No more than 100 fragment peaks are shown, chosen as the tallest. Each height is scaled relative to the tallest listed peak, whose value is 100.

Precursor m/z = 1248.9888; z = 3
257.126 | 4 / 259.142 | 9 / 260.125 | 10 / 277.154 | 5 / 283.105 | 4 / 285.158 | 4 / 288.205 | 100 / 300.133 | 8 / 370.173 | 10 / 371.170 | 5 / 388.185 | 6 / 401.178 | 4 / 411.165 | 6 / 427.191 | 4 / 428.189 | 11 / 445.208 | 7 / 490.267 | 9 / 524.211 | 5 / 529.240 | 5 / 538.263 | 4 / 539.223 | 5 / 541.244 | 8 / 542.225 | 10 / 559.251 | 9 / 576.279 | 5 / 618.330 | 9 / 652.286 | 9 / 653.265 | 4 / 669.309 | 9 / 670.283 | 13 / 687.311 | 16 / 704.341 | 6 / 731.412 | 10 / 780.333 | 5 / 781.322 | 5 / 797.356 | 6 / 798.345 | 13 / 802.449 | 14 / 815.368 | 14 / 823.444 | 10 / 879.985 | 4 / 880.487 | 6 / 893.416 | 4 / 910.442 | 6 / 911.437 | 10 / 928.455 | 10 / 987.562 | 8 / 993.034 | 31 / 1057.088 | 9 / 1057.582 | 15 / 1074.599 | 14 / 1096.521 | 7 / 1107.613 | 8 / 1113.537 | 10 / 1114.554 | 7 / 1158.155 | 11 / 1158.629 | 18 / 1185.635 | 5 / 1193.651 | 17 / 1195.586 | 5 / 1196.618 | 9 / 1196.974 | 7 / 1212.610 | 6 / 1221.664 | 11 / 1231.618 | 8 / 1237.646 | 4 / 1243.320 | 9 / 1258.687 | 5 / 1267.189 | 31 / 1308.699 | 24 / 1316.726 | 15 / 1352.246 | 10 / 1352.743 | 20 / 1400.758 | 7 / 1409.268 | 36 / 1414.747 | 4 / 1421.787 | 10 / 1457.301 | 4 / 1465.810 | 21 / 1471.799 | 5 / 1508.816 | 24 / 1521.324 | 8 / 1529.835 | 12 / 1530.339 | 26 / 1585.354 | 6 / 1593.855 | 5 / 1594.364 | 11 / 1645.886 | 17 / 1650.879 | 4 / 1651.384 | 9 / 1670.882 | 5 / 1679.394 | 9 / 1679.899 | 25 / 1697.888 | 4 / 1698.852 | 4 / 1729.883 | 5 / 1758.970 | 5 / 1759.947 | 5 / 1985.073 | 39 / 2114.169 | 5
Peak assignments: 288.205 is y2 +LR, 490.267 is y4 +SD, 618.330 is y5 +Q, 731.412 is y6 +L, 802.449 is y7 +A, 987.562 is y8 +K[Carbamidomethyl], 1074.599 is y9 +S, 1221.664 is y10 +F, 1308.699 is y11 +S, 1421.787 is y12 +L, 1508.816 is y13 +S, 1645.886 is y14 +H, 823.444 is y14^2+, 1758.970 is y15 +I, 879.985 is y15^2+, 1985.073 is y17 +PE, 993.034 is y17^2+, 1057.088 is y18^2+ +K, 1107.613 is y19^2+ +T, 1193.651 is y21^2+ +AT, 1267.189 is y22^2+ +F, 1316.726 is y23^2+ +V, 1352.246 is y24^2+ +A, 1409.268 is y25^2+ +N, 1465.810 is y26^2+ +I, 1529.835 is y27^2+ +Q, 1593.855 is y28^2+ +Q, 1650.879 is y29^2+ +N, 1679.394 is y30^2+ +G, 260.125 is b3 +SAT, 388.185 is b4 +Q, 445.208 is b5 +G, 559.251 is b6 +N, 687.311 is b7 +Q, 815.368 is b8 +Q, 928.455 is b9 +I, 1113.537 is b11 +NA, 1212.610 is b12 +V, 1057.582 is y9-NH3, 1258.687 is y22-NH3^2+, 1400.758 is y25-NH3^2+, 1457.301 is y26-NH3^2+, 1521.324 is y27-NH3^2+, 1585.354 is y28-NH3^2+, 1670.882 is y30-NH3^2+, 370.173 is b4-H2O, 427.191 is b5-H2O, 428.189 is b5-NH3, 541.244 is b6-H2O, 542.225 is b6-NH3, 669.309 is b7-H2O, 670.283 is b7-NH3, 797.356 is b8-H2O, 798.345 is b8-NH3, 910.442 is b9-H2O, 911.437 is b9-NH3, 1096.521 is b11-NH3, 1195.586 is b12-NH3, 1243.320 is precursor-NH3^3+, 257.126 is int(QQ), 285.158 is int(NAV), 300.133 is int(QGN), 371.170 is int(NQQ), 880.487 is y15^2+ isotope, 1352.743 is y24^2+ isotope, 1530.339 is y27^2+ isotope, 1594.364 is y28^2+ isotope, 1651.384 is y29^2+ isotope, 1679.899 is y30^2+ isotope
Ranking: {"SATQGNQQINAVFATTKPEIHSLSFSK[Carbamidomethyl]ALQSDLR": "90%"}
Mods: carbamidomethylation on K27
Calculated monoisotopic mass: 3743.9231 Da
Error: +5.7 ppm
Cleavages seen: 27 of 33
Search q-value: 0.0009
Protein's organism: Bombyx mori
Order not fixed by the main ion series: S1-T3, A14-T15, P18-E19, S31-D32, L33-R34

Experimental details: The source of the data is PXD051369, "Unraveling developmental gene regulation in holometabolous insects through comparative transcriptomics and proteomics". organism=Bombyx mori. The sample: material: whole animal; time: egg, freshly laid (white); stage: egg. Proteins were subjected to digestion with trypsin. Instrument: Orbitrap Exploris 480, HCD.